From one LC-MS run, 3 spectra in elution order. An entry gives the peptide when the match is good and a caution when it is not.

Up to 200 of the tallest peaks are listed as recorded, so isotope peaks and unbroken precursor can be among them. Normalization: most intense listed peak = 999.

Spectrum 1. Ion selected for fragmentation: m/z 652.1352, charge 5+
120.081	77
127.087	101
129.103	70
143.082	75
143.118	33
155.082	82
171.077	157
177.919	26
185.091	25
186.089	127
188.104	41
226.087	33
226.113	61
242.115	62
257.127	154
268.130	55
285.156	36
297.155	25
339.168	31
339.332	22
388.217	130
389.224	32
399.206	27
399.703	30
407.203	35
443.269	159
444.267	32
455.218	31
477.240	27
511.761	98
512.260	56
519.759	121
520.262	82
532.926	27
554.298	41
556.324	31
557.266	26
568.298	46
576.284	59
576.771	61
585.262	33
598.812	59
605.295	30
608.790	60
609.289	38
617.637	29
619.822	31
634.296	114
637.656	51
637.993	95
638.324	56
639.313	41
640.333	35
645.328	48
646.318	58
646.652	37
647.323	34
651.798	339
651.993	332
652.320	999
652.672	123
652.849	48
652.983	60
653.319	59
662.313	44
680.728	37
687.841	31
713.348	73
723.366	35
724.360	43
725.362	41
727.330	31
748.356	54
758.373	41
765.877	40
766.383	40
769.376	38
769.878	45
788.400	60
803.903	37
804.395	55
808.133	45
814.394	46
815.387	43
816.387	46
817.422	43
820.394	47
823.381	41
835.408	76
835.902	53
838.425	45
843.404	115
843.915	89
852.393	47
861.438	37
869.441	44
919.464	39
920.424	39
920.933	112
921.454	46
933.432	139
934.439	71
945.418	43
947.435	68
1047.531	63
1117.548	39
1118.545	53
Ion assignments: no assignments
Candidate: no reliable match
Measured neutral mass: 3255.640 Da

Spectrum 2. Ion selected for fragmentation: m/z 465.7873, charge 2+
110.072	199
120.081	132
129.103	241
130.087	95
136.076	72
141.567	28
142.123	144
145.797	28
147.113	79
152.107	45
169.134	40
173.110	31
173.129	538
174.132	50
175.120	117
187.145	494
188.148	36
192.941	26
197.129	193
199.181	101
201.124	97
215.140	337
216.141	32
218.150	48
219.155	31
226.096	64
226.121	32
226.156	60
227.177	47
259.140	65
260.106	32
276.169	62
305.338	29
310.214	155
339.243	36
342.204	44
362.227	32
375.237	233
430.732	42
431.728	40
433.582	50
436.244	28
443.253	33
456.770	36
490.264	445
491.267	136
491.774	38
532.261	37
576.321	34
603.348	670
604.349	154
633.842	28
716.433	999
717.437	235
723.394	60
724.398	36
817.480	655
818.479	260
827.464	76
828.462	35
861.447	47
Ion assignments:
| m/z | ion |
|---|---|
| 175.120 | y1 |
| 276.169 | y2 |
| 375.237 | y3 |
| 490.264 | y4 |
| 603.348 | y5 |
| 716.433 | y6 |
| 817.480 | y7 |
| 215.140 | b2 |
| 259.140 | y2-NH3 |
| 197.129 | b2-H2O |
| 310.214 | b3-H2O |
| 187.145 | a2 |
| 173.129 | int(VT-CO) |
| 199.181 | int(LL-CO) |
| 201.124 | int(VT) |
| 227.177 | int(LL) |
| 342.204 | int(LLD) |
| 443.253 | int(TLLD) |
| 174.132 | int(VT-CO) 13C |
| 188.148 | a2 13C |
| 216.141 | b2 13C |
| 491.267 | y4 13C |
| 604.349 | y5 13C |
| 717.437 | y6 13C |
| 818.479 | y7 13C |
Candidate: ITLLDVTR (confident, 99%)
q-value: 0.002 | Measured neutral mass: 929.560 Da | Order taken from the database: none

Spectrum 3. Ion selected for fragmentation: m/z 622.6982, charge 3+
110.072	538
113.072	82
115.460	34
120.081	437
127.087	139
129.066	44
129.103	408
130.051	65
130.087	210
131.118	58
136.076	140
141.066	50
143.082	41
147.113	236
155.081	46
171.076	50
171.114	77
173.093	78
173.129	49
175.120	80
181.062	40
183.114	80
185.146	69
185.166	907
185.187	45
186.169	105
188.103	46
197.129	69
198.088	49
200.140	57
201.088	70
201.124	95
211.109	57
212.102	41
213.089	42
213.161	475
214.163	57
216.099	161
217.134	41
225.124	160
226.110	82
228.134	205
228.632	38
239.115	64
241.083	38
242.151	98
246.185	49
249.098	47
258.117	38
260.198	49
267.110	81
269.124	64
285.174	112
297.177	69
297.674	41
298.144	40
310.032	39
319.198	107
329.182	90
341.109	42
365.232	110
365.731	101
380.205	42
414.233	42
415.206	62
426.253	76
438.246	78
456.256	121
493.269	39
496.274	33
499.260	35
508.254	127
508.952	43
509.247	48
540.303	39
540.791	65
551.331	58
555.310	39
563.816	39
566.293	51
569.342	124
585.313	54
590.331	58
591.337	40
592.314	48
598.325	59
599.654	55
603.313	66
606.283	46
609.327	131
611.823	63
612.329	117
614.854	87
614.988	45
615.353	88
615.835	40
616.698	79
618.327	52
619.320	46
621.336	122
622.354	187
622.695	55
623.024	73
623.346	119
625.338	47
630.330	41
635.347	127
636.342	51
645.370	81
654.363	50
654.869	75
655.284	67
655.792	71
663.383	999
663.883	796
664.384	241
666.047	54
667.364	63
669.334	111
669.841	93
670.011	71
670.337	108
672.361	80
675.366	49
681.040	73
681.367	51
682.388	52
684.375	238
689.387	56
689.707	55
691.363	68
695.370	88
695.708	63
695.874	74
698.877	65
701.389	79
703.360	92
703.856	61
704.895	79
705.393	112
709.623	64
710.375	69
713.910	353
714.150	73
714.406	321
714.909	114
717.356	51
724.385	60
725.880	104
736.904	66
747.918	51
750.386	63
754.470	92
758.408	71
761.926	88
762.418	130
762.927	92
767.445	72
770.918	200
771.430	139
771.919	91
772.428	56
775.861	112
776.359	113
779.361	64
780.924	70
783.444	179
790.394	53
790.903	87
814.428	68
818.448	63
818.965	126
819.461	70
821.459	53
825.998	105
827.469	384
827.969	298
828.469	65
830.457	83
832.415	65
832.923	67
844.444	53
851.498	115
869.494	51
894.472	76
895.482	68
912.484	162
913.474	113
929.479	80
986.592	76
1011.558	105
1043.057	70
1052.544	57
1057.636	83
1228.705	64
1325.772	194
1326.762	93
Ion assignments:
| m/z | ion |
|---|---|
| 147.113 | y1 |
| 246.185 | y2 |
| 986.592 | y8 |
| 1057.636 | y9 |
| 1228.705 | y11 |
| 614.854 | y11^2 |
| 1325.772 | y12 |
| 663.383 | y12^2 |
| 713.910 | y13^2 |
| 770.918 | y14^2 |
| 827.469 | y15^2 |
| 213.161 | b2 |
| 129.103 | y1-H2O |
| 130.087 | y1-NH3 |
| 654.869 | y12-NH3^2 |
| 704.895 | y13-H2O^2 |
| 705.393 | y13-NH3^2 |
| 761.926 | y14-H2O^2 |
| 762.418 | y14-NH3^2 |
| 818.965 | y15-NH3^2 |
| 695.370 | b13-NH3^2 |
| 851.498 | b16-H2O^2 |
| 185.166 | a2 |
| 616.698 | prec-H2O^3 |
| 269.124 | int(PGN) |
| 329.182 | int(LNT) |
| 186.169 | a2 13C |
| 214.163 | b2 13C |
| 615.353 | y11^2 13C |
| 663.883 | y12^2 13C |
| 664.384 | y12^2 13C2 |
| 695.874 | b13-NH3^2 13C |
| 714.406 | y13^2 13C |
| 714.909 | y13^2 13C2 |
| 819.461 | y15-NH3^2 13C |
| 827.969 | y15^2 13C |
| 828.469 | y15^2 13C2 |
Candidate: LVLNTPGNAQELRITVK (probable, 95%)
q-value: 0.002 | Measured neutral mass: 1865.073 Da | Order taken from the database: L1-V2, G7-N8, Q10-T15

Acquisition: The study covers Anolis carolinensis and Pogona vitticeps. Recorded for this sample: material: back skin. Protease: trypsin. Fragment spectra were generated by HCD and measured on Orbitrap Exploris 480.